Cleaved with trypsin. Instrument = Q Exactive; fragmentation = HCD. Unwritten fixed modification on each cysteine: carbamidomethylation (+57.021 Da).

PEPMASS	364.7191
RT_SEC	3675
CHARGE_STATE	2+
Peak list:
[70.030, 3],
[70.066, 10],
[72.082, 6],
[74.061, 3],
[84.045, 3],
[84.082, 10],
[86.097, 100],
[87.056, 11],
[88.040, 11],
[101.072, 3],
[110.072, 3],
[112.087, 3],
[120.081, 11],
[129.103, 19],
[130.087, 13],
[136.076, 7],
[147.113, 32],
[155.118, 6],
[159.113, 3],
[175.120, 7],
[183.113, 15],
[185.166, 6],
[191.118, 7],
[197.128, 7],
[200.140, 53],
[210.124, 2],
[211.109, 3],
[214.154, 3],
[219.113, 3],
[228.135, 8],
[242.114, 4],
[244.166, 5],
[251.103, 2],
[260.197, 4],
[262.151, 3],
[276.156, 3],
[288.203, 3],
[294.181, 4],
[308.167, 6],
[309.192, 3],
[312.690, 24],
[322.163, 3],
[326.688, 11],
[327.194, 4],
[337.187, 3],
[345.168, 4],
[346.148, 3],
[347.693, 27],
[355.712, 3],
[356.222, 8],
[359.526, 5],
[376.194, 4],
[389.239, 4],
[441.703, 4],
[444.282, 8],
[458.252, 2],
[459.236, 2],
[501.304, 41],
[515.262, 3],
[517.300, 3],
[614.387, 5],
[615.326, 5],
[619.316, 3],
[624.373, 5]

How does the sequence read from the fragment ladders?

In neutral form, the 2+ precursor at m/z 364.7191 has a mass of 727.424 Da.

From the C-terminus, the y series, with water plus one proton (19.018) as its origin:
y1 147.113: +128.095 = K
y2 260.197: +113.084 = L/I
y4 444.282: +184.085 = a gap consistent with P + S
y5 501.304: +57.022 = G
y6 614.387: +113.083 = L/I
Step from the last y ion to MH+: 114.04 = N

From these steps alone: NLG[184.085 Da]LK. Read L as L or I.

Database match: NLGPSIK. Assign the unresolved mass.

184.085 Da is PS, whose residues add up to 184.085.
The peptide's calculated mass is 727.423 Da.

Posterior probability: 0.98
Fragment ions:
Imm-P 70.066
Imm-K-NH3 84.082
Imm-L/I 86.097
a1 87.056
y1-H2O 129.103
y1-NH3 130.087
y1 147.113
a2 200.140
b2-H2O 210.124
b2-NH3 211.109
b2 228.135
int GPS 242.114
y2 260.197
precursor-H2O++ 355.712
y4 444.282
y5 501.304
y6 614.387